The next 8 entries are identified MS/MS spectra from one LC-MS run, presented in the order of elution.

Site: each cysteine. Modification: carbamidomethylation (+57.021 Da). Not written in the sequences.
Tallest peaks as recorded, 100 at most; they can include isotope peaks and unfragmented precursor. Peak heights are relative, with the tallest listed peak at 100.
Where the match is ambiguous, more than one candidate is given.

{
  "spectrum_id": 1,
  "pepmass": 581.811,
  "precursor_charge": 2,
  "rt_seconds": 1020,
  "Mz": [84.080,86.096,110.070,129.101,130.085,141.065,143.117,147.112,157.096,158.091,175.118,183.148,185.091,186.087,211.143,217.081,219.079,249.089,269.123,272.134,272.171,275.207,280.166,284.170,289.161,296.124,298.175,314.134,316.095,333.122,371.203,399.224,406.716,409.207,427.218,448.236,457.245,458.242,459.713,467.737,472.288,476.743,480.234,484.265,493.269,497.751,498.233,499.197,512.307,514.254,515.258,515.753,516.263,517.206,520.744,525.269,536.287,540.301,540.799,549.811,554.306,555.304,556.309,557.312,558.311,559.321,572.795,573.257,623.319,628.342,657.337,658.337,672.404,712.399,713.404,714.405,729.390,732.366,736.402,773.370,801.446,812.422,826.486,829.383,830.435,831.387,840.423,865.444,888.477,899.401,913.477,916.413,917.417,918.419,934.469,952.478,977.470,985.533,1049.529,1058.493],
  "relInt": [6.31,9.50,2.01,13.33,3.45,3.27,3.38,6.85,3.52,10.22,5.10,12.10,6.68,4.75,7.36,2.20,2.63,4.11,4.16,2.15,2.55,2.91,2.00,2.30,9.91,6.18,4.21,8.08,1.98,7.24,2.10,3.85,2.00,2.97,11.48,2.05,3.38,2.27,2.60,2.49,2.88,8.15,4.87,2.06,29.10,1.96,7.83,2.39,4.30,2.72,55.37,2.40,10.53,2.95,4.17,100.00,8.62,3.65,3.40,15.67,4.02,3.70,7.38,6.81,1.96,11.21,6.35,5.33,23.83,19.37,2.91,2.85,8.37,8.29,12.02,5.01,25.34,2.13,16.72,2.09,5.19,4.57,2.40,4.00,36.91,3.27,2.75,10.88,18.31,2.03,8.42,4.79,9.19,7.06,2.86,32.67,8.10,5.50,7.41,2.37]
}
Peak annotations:
- y1, 147.112
- y2, 275.207
- y5, 536.287
- y6, 623.319
- y7, 736.402
- y8, 865.444
- y9, 952.478
- y9(2+), 476.743
- y10, 1049.529
- y10(2+), 525.269
- b2, 211.143
- b3, 298.175
- b4, 427.218
- b5, 540.301
- y1-H2O, 129.101
- y1-NH3, 130.085
- y5-CH4SO, 472.288
- y6-CH4SO, 559.321
- y7-CH4SO, 672.404
- y8-CH4SO, 801.446
- y9-CH4SO, 888.477
- y9-H2O, 934.469
- y9-H2O(2+), 467.737
- y10-CH4SO, 985.533
- y10-CH4SO(2+), 493.269
- b3-H2O, 280.166
- b4-H2O, 409.207
- a2, 183.148
- a4, 399.224
- a5, 512.307
- p-CH4SO(2+), 549.811
- internal-PSE-H2O, 296.124
- internal-PSE, 314.134
- internal-PSELS, 514.254
- immonium K-NH3, 84.080
- immonium L/I, 86.096
Plausible peptides:
- LPSELSGGM[+15.9949]KK: almost certain
Bonds covered: 8 of 10; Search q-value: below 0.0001
Probably co-isolated: NAM[+15.9949]TTLPENR [z=2] - y1 175.118, b2 186.087, y2 289.161, b3 333.122, y4 515.258, y5 628.342, y6 729.390, y7 830.435, y8 977.470

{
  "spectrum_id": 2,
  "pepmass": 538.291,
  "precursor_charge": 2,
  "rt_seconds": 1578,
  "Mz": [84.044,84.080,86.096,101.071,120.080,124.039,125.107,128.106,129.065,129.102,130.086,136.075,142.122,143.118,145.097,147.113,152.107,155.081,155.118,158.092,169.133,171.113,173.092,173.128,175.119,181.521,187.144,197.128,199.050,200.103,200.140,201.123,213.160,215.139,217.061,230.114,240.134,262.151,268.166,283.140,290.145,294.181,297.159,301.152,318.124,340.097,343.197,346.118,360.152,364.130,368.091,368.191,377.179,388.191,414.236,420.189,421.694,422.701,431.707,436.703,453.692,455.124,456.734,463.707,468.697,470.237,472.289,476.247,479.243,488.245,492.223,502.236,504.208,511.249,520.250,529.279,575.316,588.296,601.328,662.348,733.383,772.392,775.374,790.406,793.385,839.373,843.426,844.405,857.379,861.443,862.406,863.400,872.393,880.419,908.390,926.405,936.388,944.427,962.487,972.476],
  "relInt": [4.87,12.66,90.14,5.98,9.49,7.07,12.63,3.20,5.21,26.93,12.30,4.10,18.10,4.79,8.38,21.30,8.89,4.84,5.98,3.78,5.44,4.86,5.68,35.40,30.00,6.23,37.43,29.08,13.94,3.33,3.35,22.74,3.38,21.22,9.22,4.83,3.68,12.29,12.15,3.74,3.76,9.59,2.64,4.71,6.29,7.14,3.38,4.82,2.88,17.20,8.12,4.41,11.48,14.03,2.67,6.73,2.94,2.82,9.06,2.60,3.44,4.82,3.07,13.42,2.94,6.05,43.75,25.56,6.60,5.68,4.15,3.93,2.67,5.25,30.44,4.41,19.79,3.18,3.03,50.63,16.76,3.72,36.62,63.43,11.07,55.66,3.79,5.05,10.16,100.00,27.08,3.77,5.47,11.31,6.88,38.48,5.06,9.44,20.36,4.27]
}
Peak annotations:
- y1, 175.119
- y2, 290.145
- y3, 377.179
- y4, 476.247
- y5, 575.316
- y6, 662.348
- y7, 733.383
- y8, 790.406
- y9, 861.443
- y10, 962.487
- b2, 215.139
- b4, 343.197
- b5, 414.236
- y1-NH3, 158.092
- y3-NH3, 360.152
- y8-H2O, 772.392
- y9-H2O, 843.426
- b2-H2O, 197.128
- b3-H2O, 268.166
- a2, 187.144
- p-H2O(2+), 529.279
- internal-AG-CO, 101.071
- internal-AG, 129.065
- internal-TA-CO, 145.097
- internal-TA-H2O, 155.081
- internal-TA, 173.092
- internal-AGA, 200.103
- internal-TAG, 230.114
- internal-TAGA, 301.152
- immonium L/I, 86.096
Plausible peptides:
- LTAGASVVSDR: almost certain
Bonds covered: 10 of 10; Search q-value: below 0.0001

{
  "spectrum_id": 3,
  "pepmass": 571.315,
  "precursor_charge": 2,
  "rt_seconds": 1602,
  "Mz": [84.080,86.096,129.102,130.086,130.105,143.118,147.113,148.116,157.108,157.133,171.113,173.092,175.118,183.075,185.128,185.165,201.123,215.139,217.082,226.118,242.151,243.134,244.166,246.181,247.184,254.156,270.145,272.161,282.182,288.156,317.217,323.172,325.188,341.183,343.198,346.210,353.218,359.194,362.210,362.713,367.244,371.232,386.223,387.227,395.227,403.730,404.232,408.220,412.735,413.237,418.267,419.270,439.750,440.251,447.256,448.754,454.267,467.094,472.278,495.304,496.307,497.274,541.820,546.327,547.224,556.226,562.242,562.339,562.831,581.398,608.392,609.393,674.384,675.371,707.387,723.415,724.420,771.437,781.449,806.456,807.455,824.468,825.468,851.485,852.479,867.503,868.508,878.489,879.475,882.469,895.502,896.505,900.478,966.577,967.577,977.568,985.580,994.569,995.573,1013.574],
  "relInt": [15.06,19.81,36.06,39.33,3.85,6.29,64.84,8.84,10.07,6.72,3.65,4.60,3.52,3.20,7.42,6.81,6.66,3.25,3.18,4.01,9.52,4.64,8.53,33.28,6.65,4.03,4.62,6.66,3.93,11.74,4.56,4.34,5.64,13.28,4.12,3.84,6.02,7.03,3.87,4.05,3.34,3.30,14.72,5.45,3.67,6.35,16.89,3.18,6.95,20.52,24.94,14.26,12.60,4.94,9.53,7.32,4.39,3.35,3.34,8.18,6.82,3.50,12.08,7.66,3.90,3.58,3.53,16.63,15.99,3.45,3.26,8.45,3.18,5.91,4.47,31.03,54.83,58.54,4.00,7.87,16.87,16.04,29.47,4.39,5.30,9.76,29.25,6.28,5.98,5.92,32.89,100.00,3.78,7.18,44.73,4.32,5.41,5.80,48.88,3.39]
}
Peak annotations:
- y1, 147.113
- y3, 346.210
- y4, 447.256
- y5, 546.327
- y6, 674.384
- y7, 771.437
- y7(2+), 386.223
- y8, 900.478
- y9, 1013.574
- b3, 242.151
- y1-H2O, 129.102
- y1-NH3, 130.086
- y8-H2O, 882.469
- internal-VTA, 272.161
- internal-PQV, 325.188
- internal-PQVTA, 497.274
- immonium K-NH3, 84.080
- immonium L/I, 86.096
- y1-H2O M+1, 130.105
- y1 M+1, 148.116
Plausible peptides:
- AGLEPQVTAQK: almost certain
Bonds covered: 8 of 10; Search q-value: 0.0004
Probably co-isolated: RPIQLDTAVK [z=2] - y2 246.181, y3 317.217, b3 367.244, y4 418.267, b4 495.304, b5 608.392, b6 723.415, b7 824.468, b8 895.502, b9 994.569

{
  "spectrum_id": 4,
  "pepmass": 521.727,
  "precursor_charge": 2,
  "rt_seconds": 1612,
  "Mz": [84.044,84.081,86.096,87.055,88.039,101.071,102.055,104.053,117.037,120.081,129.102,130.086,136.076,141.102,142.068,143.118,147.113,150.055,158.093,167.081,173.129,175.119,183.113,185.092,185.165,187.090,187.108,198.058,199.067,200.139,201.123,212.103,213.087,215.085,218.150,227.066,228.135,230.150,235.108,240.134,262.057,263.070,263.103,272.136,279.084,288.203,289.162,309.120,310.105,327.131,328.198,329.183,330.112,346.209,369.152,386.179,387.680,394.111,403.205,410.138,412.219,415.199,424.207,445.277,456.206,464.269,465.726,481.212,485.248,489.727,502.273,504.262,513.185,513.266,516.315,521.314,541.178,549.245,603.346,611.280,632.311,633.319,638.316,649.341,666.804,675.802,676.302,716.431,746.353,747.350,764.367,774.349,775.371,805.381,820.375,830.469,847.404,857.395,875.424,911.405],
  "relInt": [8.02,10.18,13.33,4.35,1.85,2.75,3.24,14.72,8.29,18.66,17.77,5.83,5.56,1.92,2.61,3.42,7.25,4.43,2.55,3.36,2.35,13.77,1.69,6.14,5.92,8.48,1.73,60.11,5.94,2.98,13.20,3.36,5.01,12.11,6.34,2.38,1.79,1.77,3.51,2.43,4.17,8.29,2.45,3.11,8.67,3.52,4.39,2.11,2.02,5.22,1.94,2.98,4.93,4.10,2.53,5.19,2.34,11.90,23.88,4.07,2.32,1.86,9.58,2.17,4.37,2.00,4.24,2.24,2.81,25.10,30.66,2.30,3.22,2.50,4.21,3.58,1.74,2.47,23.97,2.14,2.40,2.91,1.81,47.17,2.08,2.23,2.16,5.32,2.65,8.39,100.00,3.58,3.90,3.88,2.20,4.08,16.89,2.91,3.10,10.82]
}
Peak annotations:
- y1, 175.119
- y2, 289.162
- y3, 403.205
- y4, 502.273
- y5, 649.341
- y6, 764.367
- y7, 911.405
- y7(2+), 456.206
- b2, 279.084
- b3, 394.111
- b4, 541.178
- y1-NH3, 158.093
- y2-NH3, 272.136
- y3-NH3, 386.179
- y4-NH3, 485.248
- y5-NH3, 632.311
- y6-H2O, 746.353
- y7-CH4SO, 847.404
- y7-CH4SO(2+), 424.207
- b2-CH4SO, 215.085
- b3-CH4SO, 330.112
- a4, 513.185
- p-CH4SO(2+), 489.727
- internal-DF-CO, 235.108
- internal-M[+15.9949]D, 263.070
- internal-DF, 263.103
- internal-M[+15.9949]DF, 410.138
- immonium N, 87.055
- immonium D, 88.039
- immonium M, 104.053
- immonium F, 120.081
Plausible peptides:
- MM[+15.9949]DFVNNR: almost certain
Bonds covered: 7 of 7

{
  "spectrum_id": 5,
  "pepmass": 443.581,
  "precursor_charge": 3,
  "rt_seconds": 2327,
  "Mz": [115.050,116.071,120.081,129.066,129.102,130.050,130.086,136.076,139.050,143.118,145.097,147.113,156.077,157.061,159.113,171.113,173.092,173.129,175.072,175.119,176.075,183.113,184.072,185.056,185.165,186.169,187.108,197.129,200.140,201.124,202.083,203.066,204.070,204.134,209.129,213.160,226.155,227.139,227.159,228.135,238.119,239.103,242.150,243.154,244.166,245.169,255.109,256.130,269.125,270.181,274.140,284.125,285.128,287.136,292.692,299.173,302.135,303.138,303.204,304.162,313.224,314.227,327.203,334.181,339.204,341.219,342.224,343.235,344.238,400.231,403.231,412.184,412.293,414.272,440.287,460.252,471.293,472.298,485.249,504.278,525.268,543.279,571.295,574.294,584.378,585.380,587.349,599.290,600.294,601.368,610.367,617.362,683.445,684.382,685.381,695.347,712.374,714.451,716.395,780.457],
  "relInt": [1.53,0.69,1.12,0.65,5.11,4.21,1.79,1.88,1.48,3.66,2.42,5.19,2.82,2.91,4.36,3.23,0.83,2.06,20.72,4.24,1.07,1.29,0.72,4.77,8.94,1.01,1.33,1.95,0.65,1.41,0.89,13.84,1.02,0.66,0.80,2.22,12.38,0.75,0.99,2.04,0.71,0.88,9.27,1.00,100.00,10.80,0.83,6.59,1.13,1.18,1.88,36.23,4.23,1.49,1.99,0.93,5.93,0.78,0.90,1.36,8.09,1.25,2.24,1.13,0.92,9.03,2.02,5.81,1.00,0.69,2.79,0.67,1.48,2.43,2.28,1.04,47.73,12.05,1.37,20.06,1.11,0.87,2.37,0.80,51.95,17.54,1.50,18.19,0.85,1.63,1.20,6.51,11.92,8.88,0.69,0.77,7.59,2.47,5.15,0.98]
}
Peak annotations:
- y1, 175.119
- y2, 304.162
- y3, 403.231
- y4, 504.278
- y5, 617.362
- b5, 485.249
- b6, 599.290
- b7, 712.374
- y2-NH3, 287.136
- b2-NH3, 255.109
- b7-NH3, 695.347
- a6, 571.295
- a7, 684.382
- b6 M+1, 600.294
- a7 M+1, 685.381
Plausible peptides:
- DRVGGNIITVER: highly likely
Bonds covered: 7 of 11; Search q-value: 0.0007
Probably co-isolated: DSVIGAVPK [z=2] - y1 147.113, b2 203.066, y2 244.166, b3 302.135, y3 343.235, y4 414.272, y5 471.293, b6 543.279, y6 584.378, y7 683.445

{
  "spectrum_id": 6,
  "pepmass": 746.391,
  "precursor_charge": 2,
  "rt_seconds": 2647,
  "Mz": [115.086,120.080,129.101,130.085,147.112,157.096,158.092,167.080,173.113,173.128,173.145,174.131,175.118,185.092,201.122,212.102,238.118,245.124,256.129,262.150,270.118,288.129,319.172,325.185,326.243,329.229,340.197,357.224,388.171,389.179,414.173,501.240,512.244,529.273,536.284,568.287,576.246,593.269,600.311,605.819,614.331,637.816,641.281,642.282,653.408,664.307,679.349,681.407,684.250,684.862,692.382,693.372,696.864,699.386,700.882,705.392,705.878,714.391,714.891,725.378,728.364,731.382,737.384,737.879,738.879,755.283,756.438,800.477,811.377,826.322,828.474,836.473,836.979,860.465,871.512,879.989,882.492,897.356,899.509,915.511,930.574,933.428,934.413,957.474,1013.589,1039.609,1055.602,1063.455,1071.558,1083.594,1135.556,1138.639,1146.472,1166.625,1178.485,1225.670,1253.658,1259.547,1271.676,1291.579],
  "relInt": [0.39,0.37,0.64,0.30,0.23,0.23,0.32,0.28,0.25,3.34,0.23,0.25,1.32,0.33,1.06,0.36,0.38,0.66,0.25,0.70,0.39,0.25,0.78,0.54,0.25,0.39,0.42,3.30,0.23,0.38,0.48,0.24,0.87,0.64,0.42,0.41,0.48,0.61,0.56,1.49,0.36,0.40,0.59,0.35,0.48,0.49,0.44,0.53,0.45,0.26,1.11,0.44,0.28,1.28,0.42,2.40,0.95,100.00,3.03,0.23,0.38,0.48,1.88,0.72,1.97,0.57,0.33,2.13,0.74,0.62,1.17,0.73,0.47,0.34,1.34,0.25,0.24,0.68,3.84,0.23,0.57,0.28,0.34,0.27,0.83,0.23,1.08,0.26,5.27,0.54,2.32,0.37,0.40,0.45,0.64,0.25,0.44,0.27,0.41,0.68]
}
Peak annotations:
- y1, 175.118
- y2, 262.150
- y5, 593.269
- y6, 664.307
- y7, 811.377
- y10, 1135.556
- y10(2+), 568.287
- b2, 201.122
- b3, 357.224
- b6, 681.407
- b7, 828.474
- b8, 899.509
- b10, 1083.594
- y1-NH3, 158.092
- y2-NH3, 245.124
- y5-CH4SO, 529.273
- y5-NH3, 576.246
- y6-CH4SO, 600.311
- y8-CH4SO, 860.465
- y10-CH4SO, 1071.558
- y10-CH4SO(2+), 536.284
- y11-NH3(2+), 637.816
- b3-NH3, 340.197
- b8-NH3, 882.492
- b11-CH4SO, 1166.625
- b12-CH4SO, 1253.658
- a2, 173.128
- a3, 329.229
- a6, 653.408
- a7, 800.477
- a8, 871.512
- a10, 1055.602
- p-CH4SO(2+), 714.391
- p-H2O(2+), 737.384
- immonium F, 120.080
- a2 M+1, 174.131
- p-CH4SO(2+) M+1, 714.891
- p-H2O(2+) M+1, 737.879
Plausible peptides:
- SIRPNLFAPSM[+15.9949]SR: highly likely
Bonds covered: 8 of 12; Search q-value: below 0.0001

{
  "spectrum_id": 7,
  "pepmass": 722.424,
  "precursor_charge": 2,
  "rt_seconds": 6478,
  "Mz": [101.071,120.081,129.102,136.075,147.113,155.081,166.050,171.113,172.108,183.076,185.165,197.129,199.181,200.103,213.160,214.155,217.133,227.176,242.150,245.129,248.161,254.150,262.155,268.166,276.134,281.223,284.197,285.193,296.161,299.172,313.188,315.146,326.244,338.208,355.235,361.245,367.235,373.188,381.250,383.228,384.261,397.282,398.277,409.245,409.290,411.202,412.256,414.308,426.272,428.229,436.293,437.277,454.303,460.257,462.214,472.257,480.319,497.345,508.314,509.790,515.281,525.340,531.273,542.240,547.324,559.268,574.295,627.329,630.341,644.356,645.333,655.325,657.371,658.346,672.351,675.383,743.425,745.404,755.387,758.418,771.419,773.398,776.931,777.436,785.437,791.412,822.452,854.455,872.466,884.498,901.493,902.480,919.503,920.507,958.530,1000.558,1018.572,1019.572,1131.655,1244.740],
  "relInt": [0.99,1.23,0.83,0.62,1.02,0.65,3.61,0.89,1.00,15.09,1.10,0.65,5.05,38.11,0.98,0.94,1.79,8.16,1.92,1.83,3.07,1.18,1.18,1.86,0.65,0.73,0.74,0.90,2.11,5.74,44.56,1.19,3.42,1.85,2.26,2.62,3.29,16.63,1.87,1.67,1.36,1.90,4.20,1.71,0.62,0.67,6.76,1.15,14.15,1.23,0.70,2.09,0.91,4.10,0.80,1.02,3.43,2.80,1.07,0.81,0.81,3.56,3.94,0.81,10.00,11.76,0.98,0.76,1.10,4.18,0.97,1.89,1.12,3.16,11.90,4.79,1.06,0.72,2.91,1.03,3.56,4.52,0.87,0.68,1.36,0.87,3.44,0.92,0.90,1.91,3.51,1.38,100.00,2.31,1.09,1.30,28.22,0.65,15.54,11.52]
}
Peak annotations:
- y1, 147.113
- y2, 248.161
- y3, 361.245
- y4, 547.324
- y5, 675.383
- y6, 822.452
- y7, 919.503
- y7(2+), 460.257
- y8, 1018.572
- y8(2+), 509.790
- y9, 1131.655
- y10, 1244.740
- b2, 200.103
- b3, 313.188
- b4, 426.272
- b5, 525.340
- y1-H2O, 129.102
- y5-H2O, 657.371
- y7-H2O, 901.493
- y7-NH3, 902.480
- y8-H2O, 1000.558
- b2-NH3, 183.076
- b3-NH3, 296.161
- b4-NH3, 409.245
- b5-NH3, 508.314
- a2, 172.108
- a3, 285.193
- a4, 398.277
- a5, 497.345
- internal-LV-CO, 185.165
- internal-VP, 197.129
- internal-LL-CO, 199.181
- internal-LV, 213.160
- internal-QL-CO, 214.155
- internal-PF-CO, 217.133
- internal-LL, 227.176
- internal-QL, 242.150
- internal-PF, 245.129
- internal-FQ, 276.134
- internal-QW, 315.146
- internal-LLV, 326.244
- internal-QLL, 355.235
- internal-PFQ, 373.188
- internal-QWL, 428.229
- internal-QLLV, 454.303
- internal-FQW, 462.214
- internal-VPFQ, 472.257
- internal-PFQW, 559.268
- internal-PFQWL, 672.351
- internal-PFQWLT, 773.398
- immonium Q, 101.071
- immonium F, 120.081
- y7 M+1, 920.507
- y8 M+1, 1019.572
Plausible peptides:
- AQLLVPFQWLTK: almost certain
Bonds covered: 10 of 11; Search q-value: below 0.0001

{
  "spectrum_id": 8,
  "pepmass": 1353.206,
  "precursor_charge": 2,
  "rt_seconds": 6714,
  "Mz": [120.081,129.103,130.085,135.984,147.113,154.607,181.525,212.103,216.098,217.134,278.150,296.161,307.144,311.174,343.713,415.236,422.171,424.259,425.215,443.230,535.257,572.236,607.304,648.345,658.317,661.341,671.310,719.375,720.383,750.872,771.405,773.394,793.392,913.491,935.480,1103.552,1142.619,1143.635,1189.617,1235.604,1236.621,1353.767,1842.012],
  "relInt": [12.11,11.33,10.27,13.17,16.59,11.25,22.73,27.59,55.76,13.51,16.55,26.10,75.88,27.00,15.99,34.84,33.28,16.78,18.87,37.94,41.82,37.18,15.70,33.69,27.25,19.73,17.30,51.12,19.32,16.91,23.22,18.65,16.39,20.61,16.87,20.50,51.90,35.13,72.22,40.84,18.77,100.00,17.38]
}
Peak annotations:
- y1, 147.113
- y2, 307.144
- y3, 422.171
- y4, 535.257
- y5, 648.345
- y6, 719.375
- y10, 1142.619
- b2, 216.098
- b7, 771.405
- y1-H2O, 129.103
- y1-NH3, 130.085
- b3-H2O, 311.174
- b6-NH3, 607.304
- internal-NP, 212.103
- internal-PPT-H2O, 278.150
- internal-PPT, 296.161
- internal-PNVI, 424.259
- internal-VNPN, 425.215
- internal-PPTF, 443.230
- immonium F, 120.081
- y6 M+1, 720.383
Plausible peptides:
- TNIPPTFPFFTSVNPNVIALLDCK: highly likely
Bonds covered: 9 of 23; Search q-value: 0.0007

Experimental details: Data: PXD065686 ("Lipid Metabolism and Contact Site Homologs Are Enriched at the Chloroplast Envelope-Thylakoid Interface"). Origin (species): Lathyrus oleraceus. Recorded for this sample: material: chloroplast membrane fraction; extract: sucrose gradient membrane fraction, in-gel tryptic digest. The proteins underwent trypsin digestion. Recorded on Orbitrap Eclipse.